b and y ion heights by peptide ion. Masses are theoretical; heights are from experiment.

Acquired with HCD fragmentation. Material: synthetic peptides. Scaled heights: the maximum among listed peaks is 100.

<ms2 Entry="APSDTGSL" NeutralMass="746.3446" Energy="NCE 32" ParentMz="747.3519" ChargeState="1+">
<masses>169.097 256.129 276.155 371.156 472.204 529.225 616.257 676.315</masses>
<heights>56 26 26 99 68 46 42 100</heights>
<annotation>"b2" "b3" "y3" "b4" "b5" "b6" "b7" "y7"</annotation>
</ms2>

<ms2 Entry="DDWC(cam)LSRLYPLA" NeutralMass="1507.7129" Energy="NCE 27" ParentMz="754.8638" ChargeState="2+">
<masses>203.139 231.061 300.192 417.140 463.255 467.198 523.740 577.171 605.271 653.798 710.340 732.440 819.472 932.556 933.388 1046.472 1092.587 1209.536</masses>
<heights>6 1 100 4 10 9 5 3 5 14 2 3 10 9 5 18 8 66</heights>
<annotation>"y2" "b2" "y3" "b3" "y4" "b7^2" "b8^2" "b4" "b9^2" "b10^2" "b11^2" "y6" "y7" "y8" "b7" "b8" "y9" "b9"</annotation>
</ms2>

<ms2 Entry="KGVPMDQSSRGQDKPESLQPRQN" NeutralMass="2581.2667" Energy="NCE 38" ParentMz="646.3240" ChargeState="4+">
<masses>133.061 186.124 257.640 261.119 285.192 382.245 417.220 513.285 514.273 534.775 598.823 628.312 636.312 642.332 652.328 690.341 690.670 693.825 734.350 755.416 757.873 766.701 842.448 870.920 913.959 971.490 977.988 1035.502 1068.543 1101.022 1149.548 1196.638</masses>
<heights>11 20 1 3 56 4 3 3 100 21 4 9 3 43 9 1 4 17 6 21 7 43 56 4 4 26 13 20 53 17 10 9</heights>
<annotation>"y1" "b2" "y4^2" "y2" "b3" "b4" "y3" "b5" "y4" "y9^2" "y10^2" "b6" "b12^2" "y5" "y17^3" "b19^3" "y18^3" "b13^2" "y19^3" "y6" "b14^2" "y20^3" "y7" "b16^2" "y16^2" "y8" "y17^2" "y18^2" "y9" "y19^2" "y20^2" "y10"</annotation>
</ms2>

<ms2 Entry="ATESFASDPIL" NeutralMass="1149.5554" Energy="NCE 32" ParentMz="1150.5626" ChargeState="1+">
<masses>173.092 302.135 342.239 457.266 536.235 607.272 694.304 809.331</masses>
<heights>31 12 100 17 23 21 9 9</heights>
<annotation>"b2" "b3" "y3" "y4" "b5" "b6" "b7" "b8"</annotation>
</ms2>

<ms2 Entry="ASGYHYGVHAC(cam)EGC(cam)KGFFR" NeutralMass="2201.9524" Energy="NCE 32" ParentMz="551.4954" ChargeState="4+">
<masses>159.076 175.119 216.098 322.187 340.145 436.216 456.869 469.256 486.720 500.737 508.899 516.220 522.238 526.277 563.254 580.752 602.254 608.940 616.271 654.372 663.295 666.775 679.283 682.302 684.800 695.286 711.312 734.335 736.305 762.845 775.301 814.403 835.373 844.377 871.424 912.906 972.432 1000.467 1160.498 1231.535</masses>
<heights>17 23 4 10 8 22 32 13 12 6 5 10 4 100 34 20 8 87 61 20 13 6 5 81 33 16 72 6 11 43 4 9 15 58 18 10 6 12 12 8</heights>
<annotation>"b2" "y1" "b3" "y2" "b6^2" "y7^2" "y11^3" "y3" "b9^2" "y8^2" "y13^3" "b5" "b10^2" "y4" "y14^3" "y9^2" "b11^2" "y15^3" "y10^2" "y5" "y16^3" "b12^2" "b6" "y17^3" "y11^2" "b13^2" "y18^3" "y12^2" "b7" "y13^2" "b14^2" "y6" "b8" "y14^2" "y7" "y15^2" "b9" "y8" "y9" "y10"</annotation>
</ms2>

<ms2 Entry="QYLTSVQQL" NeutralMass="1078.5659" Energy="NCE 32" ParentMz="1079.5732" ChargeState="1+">
<masses>132.102 260.160 292.129 405.213 487.287 506.261 574.320 593.293 692.361 788.451 820.420 948.479</masses>
<heights>6 36 82 100 7 33 4 17 18 5 12 5</heights>
<annotation>"y1" "y2" "b2" "b3" "y4" "b4" "y5" "b5" "b6" "y7" "b7" "b8"</annotation>
</ms2>

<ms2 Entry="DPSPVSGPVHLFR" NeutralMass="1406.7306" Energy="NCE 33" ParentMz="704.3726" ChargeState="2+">
<masses>175.119 213.087 300.119 322.187 384.729 397.172 413.240 435.271 456.756 496.240 506.290 554.817 572.330 583.272 598.333 640.294 646.859 671.399 768.452 825.473 912.505 973.474 1011.573 1086.558 1108.626 1195.658</masses>
<heights>9 30 31 10 3 7 4 10 21 5 7 86 14 2 15 2 14 2 25 46 100 2 23 1 70 21</heights>
<annotation>"y1" "b2" "b3" "y2" "y6^2" "b4" "y7^2" "y3" "y8^2" "b5" "y9^2" "y10^2" "y4" "b6" "y11^2" "b7" "y12^2" "y5" "y6" "y7" "y8" "b10" "y9" "b11" "y10" "y11"</annotation>
</ms2>

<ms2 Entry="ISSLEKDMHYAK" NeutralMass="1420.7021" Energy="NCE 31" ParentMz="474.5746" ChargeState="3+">
<masses>147.113 201.123 218.150 259.640 288.155 325.160 381.213 446.721 511.242 518.272 521.255 567.784 602.787 611.300 638.306 649.313 654.816 764.340 773.404 892.435 1021.477 1134.561</masses>
<heights>19 30 20 2 4 8 18 7 11 9 1 20 4 43 1 13 100 18 3 17 14 3</heights>
<annotation>"y1" "b2" "y2" "y4^2" "b3" "y5^2" "y3" "y7^2" "y8^2" "y4" "b9^2" "y9^2" "b10^2" "y10^2" "b11^2" "y5" "y11^2" "y6" "b7" "y7" "y8" "y9"</annotation>
</ms2>